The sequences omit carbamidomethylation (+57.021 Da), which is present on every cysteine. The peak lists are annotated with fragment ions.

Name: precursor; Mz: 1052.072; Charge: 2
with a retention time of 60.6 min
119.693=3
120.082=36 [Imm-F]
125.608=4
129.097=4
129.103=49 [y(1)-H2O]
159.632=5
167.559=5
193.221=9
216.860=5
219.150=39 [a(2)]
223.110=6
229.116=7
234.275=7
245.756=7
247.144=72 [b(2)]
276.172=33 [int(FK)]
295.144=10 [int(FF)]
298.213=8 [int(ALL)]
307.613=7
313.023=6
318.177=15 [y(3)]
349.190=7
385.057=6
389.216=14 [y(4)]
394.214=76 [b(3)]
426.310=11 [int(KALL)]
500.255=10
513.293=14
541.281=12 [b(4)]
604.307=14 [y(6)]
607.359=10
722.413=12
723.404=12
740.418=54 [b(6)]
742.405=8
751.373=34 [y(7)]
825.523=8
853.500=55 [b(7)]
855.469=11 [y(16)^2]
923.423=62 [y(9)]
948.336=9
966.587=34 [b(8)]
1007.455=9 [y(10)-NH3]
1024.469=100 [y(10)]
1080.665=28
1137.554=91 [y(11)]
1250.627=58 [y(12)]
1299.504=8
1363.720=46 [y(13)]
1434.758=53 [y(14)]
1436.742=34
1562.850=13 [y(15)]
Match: VFFFKALLLTGDFSQAGNK
Match confidence: secure, 99%
Mods: none
Theoretical neutral mass: 2102.1201 Da
Share of listed intensity explained: 81%
Bonds covered: 13 of 18
Source protein: Large ribosomal subunit protein mL46 (MRPL46, Q9H2W6)
Residues: 231-249
Precursor neutral mass: 2102.129 Da
Stretches of unproven order: V1-F2, G11-D12, S14-Q15, G17-K19

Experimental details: Source organism: Homo sapiens. Enzyme: trypsin. These are HCD spectra.